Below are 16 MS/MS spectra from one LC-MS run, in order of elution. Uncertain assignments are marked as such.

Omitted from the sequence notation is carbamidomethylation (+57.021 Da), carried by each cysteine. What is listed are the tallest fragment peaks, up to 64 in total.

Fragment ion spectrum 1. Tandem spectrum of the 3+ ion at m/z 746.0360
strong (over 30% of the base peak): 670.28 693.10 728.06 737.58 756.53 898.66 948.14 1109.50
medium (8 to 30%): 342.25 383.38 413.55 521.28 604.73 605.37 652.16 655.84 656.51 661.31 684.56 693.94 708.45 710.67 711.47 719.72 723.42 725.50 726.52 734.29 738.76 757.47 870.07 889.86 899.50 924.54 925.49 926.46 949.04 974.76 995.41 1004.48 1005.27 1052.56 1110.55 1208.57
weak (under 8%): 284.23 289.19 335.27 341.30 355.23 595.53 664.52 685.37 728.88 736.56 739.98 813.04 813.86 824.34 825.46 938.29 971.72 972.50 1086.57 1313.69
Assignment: VELVGNIGSPNDTDGVHKN[Deamidated]GGR
ID confidence: high
Peak identities:
- y(3), 289.19
- y(6)^2, 335.27
- b(3), 342.25
- y(10)^2, 521.28
- y(20)^3, 670.28
- y(13)^2, 684.56
- b(7)-NH3, 708.45
- b(7), 725.50
- b(7) 13C, 726.52
- y(14)^2, 728.06
- y(15)^2, 756.53
- y(16)^2, 813.04
- y(8), 825.46
- y(17)^2, 870.07
- y(18)^2, 898.66
- y(19)^2, 948.14
- b(19)^2, 974.76
- y(20)^2, 1004.48

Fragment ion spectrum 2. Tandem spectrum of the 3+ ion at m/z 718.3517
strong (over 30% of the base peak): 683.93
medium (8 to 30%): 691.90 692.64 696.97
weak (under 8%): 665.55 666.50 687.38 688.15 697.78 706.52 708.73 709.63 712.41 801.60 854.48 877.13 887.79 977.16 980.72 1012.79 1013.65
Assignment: KAAELLDQAGFVDKDGDGM[Oxidation]R at M+1
ID confidence: moderate
Peak identities:
- y(18)^2, 977.16
- y(19)^2, 1012.79

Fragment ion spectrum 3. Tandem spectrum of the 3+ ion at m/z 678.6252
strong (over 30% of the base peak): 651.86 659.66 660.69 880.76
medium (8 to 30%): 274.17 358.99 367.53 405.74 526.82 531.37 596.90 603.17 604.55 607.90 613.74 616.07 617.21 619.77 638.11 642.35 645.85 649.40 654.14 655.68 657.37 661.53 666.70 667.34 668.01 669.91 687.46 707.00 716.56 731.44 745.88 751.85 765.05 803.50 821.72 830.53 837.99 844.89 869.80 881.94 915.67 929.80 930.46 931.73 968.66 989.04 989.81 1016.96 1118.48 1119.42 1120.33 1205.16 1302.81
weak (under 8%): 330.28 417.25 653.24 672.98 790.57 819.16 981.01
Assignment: GEGDAGEEDEEIAAEDAAVR at M+1
ID confidence: high
Peak identities:
- y(2), 274.17
- y(5), 531.37
- y(6)-H2O, 642.35
- b(13)^2, 651.86
- y(6), 660.69
- y(6) 13C, 661.53
- b(14)^2, 687.46
- y(7), 731.44
- b(15)^2, 751.85
- y(16)^2, 837.99
- b(17)^2, 844.89
- b(18)^2, 880.76
- y(9), 915.67
- b(19)^2, 929.80
- b(11), 1118.48

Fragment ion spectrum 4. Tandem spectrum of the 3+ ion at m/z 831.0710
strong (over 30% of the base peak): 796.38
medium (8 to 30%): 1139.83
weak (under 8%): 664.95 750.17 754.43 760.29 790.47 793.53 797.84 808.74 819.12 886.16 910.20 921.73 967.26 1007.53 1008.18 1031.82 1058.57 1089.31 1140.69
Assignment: VLTDEN[Deamidated]STNTGDNEVGIIDDLKK
ID confidence: low
Other candidates: VLTDENSTNTGDN[Deamidated]EVGIIDDLKK [very low]; VLTDENSTN[Deamidated]TGDNEVGIIDDLKK [very low]
Peak identities (best match):
- b(7), 760.29
- y(18)^2, 967.26
- y(21)^2, 1139.83

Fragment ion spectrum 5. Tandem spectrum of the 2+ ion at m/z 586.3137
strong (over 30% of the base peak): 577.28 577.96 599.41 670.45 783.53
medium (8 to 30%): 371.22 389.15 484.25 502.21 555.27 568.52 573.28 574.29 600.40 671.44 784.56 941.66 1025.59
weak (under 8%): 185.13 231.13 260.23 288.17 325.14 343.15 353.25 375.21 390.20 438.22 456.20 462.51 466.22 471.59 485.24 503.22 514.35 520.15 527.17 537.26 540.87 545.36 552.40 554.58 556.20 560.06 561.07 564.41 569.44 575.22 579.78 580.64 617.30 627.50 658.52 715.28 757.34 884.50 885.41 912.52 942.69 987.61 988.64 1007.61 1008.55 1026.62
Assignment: N[Deamidated]DGTLAPELIK
ID confidence: very high
Peak identities:
- b(2), 231.13
- y(2), 260.23
- b(3), 288.17
- b(4)-H2O, 371.22
- b(4), 389.15
- b(4) 13C, 390.20
- b(5)-H2O, 484.25
- b(5), 502.21
- b(5) 13C, 503.22
- b(6)-H2O, 555.27
- b(6), 573.28
- b(6) 13C, 574.29
- precursor-H2O^2, 577.28
- y(5), 599.41
- y(5) 13C, 600.40
- y(6), 670.45
- y(6) 13C, 671.44
- y(7), 783.53
- y(7) 13C, 784.56
- b(9), 912.52
- y(9), 941.66
- y(9) 13C, 942.69
- b(10)-H2O, 1007.61
- b(10), 1025.59
- b(10) 13C, 1026.62

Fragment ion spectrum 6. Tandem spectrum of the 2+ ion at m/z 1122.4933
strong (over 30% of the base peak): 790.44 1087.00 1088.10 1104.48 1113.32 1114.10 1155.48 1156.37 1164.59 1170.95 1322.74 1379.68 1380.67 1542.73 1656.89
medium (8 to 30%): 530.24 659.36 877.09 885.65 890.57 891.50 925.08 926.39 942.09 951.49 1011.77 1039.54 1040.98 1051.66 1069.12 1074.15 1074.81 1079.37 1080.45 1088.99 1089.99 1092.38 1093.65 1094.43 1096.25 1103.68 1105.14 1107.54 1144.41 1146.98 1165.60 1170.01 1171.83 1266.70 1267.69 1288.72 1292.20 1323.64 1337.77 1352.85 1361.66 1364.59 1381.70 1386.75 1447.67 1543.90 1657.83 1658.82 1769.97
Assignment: AAAEMLNYGGTGMSVMEMSHR at M+1
ID confidence: high
Peak identities:
- y(4), 530.24
- y(5), 659.36
- y(6), 790.44
- y(16)^2, 885.65
- y(9), 1107.54
- precursor-H2O^2, 1113.32
- y(10), 1164.59
- y(10) 13C, 1165.60
- b(13), 1267.69
- y(12), 1322.74
- y(12) 13C, 1323.64
- y(13)-H2O, 1361.66
- y(13), 1379.68
- y(13) 13C, 1380.67
- y(14), 1542.73
- y(14) 13C, 1543.90
- y(15), 1656.89
- y(15) 13C, 1657.83
- y(16), 1769.97

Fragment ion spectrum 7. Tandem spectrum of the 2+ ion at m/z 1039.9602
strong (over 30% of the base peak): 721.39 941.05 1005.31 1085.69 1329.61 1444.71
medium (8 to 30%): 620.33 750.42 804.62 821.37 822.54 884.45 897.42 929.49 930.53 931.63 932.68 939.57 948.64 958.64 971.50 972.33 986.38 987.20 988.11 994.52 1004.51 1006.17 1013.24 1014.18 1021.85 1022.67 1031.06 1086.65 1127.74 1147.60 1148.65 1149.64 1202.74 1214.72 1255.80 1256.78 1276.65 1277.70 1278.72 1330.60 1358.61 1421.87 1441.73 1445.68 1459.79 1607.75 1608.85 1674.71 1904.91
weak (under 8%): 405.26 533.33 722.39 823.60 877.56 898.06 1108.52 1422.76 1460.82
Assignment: VVSWYDN[Deamidated]ENSYTSQMVR
ID confidence: very high
Peak identities:
- y(3), 405.26
- y(4), 533.33
- y(5), 620.33
- y(6), 721.39
- b(6), 750.42
- y(13)^2, 804.62
- y(7), 884.45
- y(14)^2, 897.42
- y(15)^2, 941.05
- y(8), 971.50
- b(8), 994.52
- precursor-H2O^2, 1031.06
- y(9), 1085.69
- y(9) 13C, 1086.65
- b(9), 1108.52
- y(10), 1214.72
- y(11), 1329.61
- y(11) 13C, 1330.60
- b(11), 1358.61
- b(12)-H2O, 1441.73
- y(12), 1444.71
- y(12) 13C, 1445.68
- b(12), 1459.79
- b(12) 13C, 1460.82
- y(13), 1607.75
- y(13) 13C, 1608.85
- b(14), 1674.71
- b(16), 1904.91

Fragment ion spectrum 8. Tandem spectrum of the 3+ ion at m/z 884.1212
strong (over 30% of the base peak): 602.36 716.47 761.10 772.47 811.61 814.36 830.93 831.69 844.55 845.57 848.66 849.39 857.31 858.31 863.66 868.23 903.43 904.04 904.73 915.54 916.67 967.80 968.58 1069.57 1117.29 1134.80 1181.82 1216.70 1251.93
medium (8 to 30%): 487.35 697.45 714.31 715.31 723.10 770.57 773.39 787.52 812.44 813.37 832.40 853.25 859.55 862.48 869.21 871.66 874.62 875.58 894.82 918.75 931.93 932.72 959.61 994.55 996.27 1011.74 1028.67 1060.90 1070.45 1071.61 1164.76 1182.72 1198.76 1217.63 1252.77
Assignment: KPWTAHTTNPVECVIAGAGEIELR at M+1
ID confidence: high
Peak identities:
- y(6), 716.47
- y(7), 787.52
- b(14)^2, 811.61
- y(8), 844.55
- y(8) 13C, 845.57
- b(15)^2, 868.23
- b(16)^2, 903.43
- y(9), 915.54
- y(9) 13C, 916.67
- b(17)^2, 931.93
- b(18)^2, 967.80
- b(19)^2, 996.27
- y(10), 1028.67
- b(21)^2, 1117.29
- b(10), 1134.80
- b(22)^2, 1181.82

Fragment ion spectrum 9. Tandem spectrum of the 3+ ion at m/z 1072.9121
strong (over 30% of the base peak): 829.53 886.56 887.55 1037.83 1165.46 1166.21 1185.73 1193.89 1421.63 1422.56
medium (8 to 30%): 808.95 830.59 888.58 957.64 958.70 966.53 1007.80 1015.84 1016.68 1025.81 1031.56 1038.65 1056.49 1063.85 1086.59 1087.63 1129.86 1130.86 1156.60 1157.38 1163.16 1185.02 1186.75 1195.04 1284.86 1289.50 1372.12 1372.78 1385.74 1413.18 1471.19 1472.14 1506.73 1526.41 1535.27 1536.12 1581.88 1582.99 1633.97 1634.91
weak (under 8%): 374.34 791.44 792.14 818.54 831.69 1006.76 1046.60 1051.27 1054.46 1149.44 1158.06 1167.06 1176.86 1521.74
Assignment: KIGMTQIFTEN[Deamidated]GTVIPVTVVEAGPCVVVQK at M+1
ID confidence: high
Peak identities:
- y(3), 374.34
- y(15)^2, 791.44
- b(15)-H2O^2, 808.95
- y(7), 829.53
- y(7) 13C, 830.59
- y(8), 886.56
- y(8) 13C, 887.55
- y(9), 957.64
- y(9) 13C, 958.70
- b(18)^2, 966.53
- y(10), 1086.59
- y(22)^2, 1149.44
- b(22)^2, 1165.46
- y(11), 1185.73
- y(11) 13C, 1186.75
- b(23)^2, 1193.89
- y(12), 1284.86
- b(26)^2, 1372.12
- y(13), 1385.74
- b(27)^2, 1421.63
- b(28)^2, 1471.19
- b(14), 1521.74
- b(29)-H2O^2, 1526.41
- b(29)^2 or y(29)-H2O^2, 1535.27
- y(15), 1581.88
- y(15) 13C, 1582.99
- b(15), 1634.91

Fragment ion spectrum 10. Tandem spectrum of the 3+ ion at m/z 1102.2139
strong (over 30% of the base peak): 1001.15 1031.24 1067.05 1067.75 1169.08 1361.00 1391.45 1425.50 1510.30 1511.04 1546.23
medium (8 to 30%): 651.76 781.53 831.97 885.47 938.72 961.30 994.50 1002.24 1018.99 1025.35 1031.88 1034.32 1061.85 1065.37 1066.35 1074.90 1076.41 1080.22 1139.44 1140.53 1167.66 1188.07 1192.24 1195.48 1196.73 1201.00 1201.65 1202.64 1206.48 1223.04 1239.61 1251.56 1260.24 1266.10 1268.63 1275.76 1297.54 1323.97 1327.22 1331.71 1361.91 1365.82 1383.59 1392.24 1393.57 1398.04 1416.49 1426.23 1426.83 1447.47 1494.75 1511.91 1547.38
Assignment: NVAGLEGANSIELDEETPYPVISLMEEQKK at M+1
ID confidence: high
Peak identities:
- y(13)^2, 781.53
- y(14)^2, 831.97
- y(16)^2, 961.30
- y(17)^2, 1018.99
- y(28)^3, 1031.24
- y(18)^2, 1074.90
- y(19)^2, 1139.44
- y(21)^2, 1239.61
- b(13)-NH3, 1251.56
- b(13), 1268.63
- y(24)^2, 1361.00
- b(14), 1383.59
- y(25)^2, 1425.50
- y(27)^2, 1510.30
- y(28)^2, 1546.23

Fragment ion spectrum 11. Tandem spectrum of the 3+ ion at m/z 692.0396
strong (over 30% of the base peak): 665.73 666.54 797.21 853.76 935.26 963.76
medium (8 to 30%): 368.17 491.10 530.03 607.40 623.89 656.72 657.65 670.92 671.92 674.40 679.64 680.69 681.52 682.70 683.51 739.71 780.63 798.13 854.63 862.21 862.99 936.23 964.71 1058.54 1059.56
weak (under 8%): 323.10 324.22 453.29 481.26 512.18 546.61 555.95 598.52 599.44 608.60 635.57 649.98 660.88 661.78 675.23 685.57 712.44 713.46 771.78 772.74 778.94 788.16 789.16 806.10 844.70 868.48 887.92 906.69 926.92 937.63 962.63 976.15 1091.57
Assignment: FGYIDIDTVINNTPIHIK at M+1
ID confidence: high
Peak identities:
- b(3), 368.17
- b(4), 481.26
- y(5), 607.40
- y(16)^3, 623.89
- y(13)^2, 739.71
- y(14)^2, 797.21
- y(15)^2, 853.76
- y(16)^2, 935.26
- y(17)^2, 963.76

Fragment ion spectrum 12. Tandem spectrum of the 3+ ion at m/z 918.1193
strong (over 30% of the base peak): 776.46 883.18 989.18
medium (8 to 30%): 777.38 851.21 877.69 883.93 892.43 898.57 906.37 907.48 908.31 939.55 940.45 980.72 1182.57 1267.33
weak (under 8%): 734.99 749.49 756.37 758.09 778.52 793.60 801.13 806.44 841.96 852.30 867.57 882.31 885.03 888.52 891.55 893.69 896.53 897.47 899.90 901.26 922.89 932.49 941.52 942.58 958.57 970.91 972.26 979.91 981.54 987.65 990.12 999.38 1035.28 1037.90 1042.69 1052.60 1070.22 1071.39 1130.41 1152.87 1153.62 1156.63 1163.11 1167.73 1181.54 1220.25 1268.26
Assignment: SNLLN[Deamidated]AAAGEKEEWADLYPAFAATAK
ID confidence: low
Other candidates: SN[Deamidated]LLNAAAGEKEEWADLYPAFAATAK [very low]
Peak identities (best match):
- b(8), 756.37
- y(8), 776.46
- b(16)^2 or y(24)^3, 851.21
- b(17)-H2O^2, 898.57
- y(16)^2, 906.37
- b(17)^2, 907.48
- y(9), 939.55
- y(9) 13C, 940.45
- b(10), 942.58
- b(18)^2, 989.18
- y(11), 1167.73
- y(24)-H2O^2, 1267.33

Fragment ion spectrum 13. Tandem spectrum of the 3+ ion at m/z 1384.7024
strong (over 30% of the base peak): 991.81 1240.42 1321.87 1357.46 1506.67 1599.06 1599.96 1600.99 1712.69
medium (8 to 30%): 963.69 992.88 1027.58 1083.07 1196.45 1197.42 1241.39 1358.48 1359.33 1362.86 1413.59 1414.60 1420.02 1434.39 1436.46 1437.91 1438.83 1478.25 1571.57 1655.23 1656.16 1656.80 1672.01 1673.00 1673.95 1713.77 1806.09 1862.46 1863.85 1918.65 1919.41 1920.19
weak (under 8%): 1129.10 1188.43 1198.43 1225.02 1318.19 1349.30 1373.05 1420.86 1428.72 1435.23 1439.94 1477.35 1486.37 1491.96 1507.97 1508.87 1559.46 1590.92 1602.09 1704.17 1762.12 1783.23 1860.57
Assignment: QAIIDSVLLGEGQLAYSPLQAGPYNN[Deamidated]PDIEKFDYNPAK at M+2
ID confidence: very low
Other candidates: QAIIDSVLLGEGQLAYSPLQAGPYN[Deamidated]NPDIEKFDYNPAK at M+2 [very low]; QAIIDSVLLGEGQLAYSPLQAGPYNNPDIEKFDYN[Deamidated]PAK at M+2 [very low]
Peak identities (best match):
- y(16)^2, 963.69
- y(17)^2, 991.81
- y(18)^2, 1027.58
- y(21)^2 or b(12), 1196.45
- y(22)^2, 1240.42
- y(23)^2, 1321.87
- y(24)^2, 1357.46
- y(25)^2, 1413.59
- y(12), 1436.46
- b(14), 1437.91
- y(27)^2, 1506.67
- y(29)^2, 1599.06
- y(30)^2, 1656.16
- b(16), 1672.01
- b(16) 13C, 1673.00
- y(31)^2, 1712.69
- y(32)^2, 1762.12
- b(35)^2, 1918.65

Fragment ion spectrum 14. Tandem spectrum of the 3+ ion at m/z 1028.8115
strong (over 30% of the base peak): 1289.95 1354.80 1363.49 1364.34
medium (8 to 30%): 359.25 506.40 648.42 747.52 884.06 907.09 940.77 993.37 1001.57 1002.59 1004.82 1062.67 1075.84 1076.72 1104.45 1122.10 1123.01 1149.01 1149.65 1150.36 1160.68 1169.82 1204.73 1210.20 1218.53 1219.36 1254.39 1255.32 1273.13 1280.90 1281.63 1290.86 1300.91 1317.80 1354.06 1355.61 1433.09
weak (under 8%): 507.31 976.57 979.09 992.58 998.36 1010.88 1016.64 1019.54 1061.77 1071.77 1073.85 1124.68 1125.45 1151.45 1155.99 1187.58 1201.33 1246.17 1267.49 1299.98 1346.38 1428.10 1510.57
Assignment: FHQASCEGQAFDMGSLLENTLVAAFPDK at M+1
ID confidence: moderate
Peak identities:
- y(3), 359.25
- y(4), 506.40
- y(4) 13C, 507.31
- y(6), 648.42
- y(7), 747.52
- b(16)^2, 884.06
- b(17)^2, 940.77
- b(18)^2, 1004.82
- y(10) or y(20)-NH3^2, 1075.84
- y(11)-NH3, 1187.58
- y(11), 1204.73
- b(22)^2, 1218.53
- b(23)^2, 1254.39
- b(24)-H2O^2, 1280.90
- b(24)^2, 1289.95
- y(24)^2, 1300.91
- y(12), 1317.80
- b(25)^2, 1363.49

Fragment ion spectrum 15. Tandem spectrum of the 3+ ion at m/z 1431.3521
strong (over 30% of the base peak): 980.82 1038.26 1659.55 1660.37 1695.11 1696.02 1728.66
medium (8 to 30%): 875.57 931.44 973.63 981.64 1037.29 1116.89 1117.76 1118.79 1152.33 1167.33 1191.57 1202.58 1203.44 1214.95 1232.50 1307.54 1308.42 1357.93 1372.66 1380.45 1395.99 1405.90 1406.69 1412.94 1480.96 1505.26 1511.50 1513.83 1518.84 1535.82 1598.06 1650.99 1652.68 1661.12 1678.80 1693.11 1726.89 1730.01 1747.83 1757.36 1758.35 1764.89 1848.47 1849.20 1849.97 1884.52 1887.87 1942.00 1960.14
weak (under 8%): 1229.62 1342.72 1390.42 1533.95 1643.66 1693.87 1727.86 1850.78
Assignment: VPLVDCFAAPCSEACPISQ[Deamidated]DIPDYIELLGENKPMEALK at M+1
ID confidence: moderate
Other candidates: VPLVDCFAAPCSEACPISQDIPDYIELLGENKPMEALK at M+2 [very low]; VPLVDCFAAPCSEACPISQDIPDYIELLGEN[Deamidated]KPMEALK at M+1 [very low]
Peak identities (best match):
- b(9), 973.63
- y(17)^2, 980.82
- y(18)^2, 1037.29
- y(21)^2 or a(11), 1202.58
- b(22)^2, 1214.95
- y(11), 1229.62
- y(23)^2, 1307.54
- y(12), 1342.72
- y(29)^2 or b(15)-H2O, 1659.55
- y(30)^2, 1695.11
- y(15), 1747.83
- y(33)^2, 1884.52
- b(17), 1887.87
- y(34)^2 or y(17)-H2O, 1942.00
- y(17), 1960.14

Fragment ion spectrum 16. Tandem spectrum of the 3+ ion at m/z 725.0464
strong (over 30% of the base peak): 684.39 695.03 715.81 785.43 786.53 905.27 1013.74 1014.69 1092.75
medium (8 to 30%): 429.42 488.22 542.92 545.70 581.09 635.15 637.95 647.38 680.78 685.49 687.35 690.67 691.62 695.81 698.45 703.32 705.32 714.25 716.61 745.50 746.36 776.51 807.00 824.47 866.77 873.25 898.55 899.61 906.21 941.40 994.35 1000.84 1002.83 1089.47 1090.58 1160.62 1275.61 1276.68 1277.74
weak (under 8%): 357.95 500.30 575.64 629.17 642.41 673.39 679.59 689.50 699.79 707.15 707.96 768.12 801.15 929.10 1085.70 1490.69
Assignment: DALEAFEEALAN[Deamidated]ITPVLEVK
ID confidence: very high
Peak identities:
- y(4), 488.22
- b(5), 500.30
- y(10)^2, 542.92
- b(10)^2, 545.70
- b(11)^2, 581.09
- y(12)^2, 635.15
- b(6), 647.38
- y(6), 684.39
- y(6) 13C, 685.49
- b(13)^2, 695.03
- y(13)^2, 699.79
- b(14)^2, 745.50
- b(7), 776.51
- y(7), 785.43
- y(7) 13C, 786.53
- y(16)^2, 873.25
- y(8), 898.55
- b(8), 905.27
- b(8) 13C, 906.21
- y(18)^2, 994.35
- y(9), 1013.74
- b(10), 1089.47
- b(10) 13C, 1090.58
- b(11), 1160.62
- b(12), 1275.61
- b(12) 13C, 1276.68

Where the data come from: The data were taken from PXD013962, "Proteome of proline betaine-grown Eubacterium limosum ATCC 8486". Taxon: Eubacterium limosum. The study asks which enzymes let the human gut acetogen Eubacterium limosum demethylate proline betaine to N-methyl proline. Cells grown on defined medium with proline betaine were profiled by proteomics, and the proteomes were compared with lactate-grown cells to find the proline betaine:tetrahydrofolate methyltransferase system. Sample conditions: strain: ATCC 8486; material: cells; medium: defined medium with 50 mM proline betaine; treatment: growth substrate proline betaine. Peptides were produced with trypsin as the protease. The instrument used was Orbitrap Fusion. Fragment masses are of low resolution, good to about 0.5 m/z.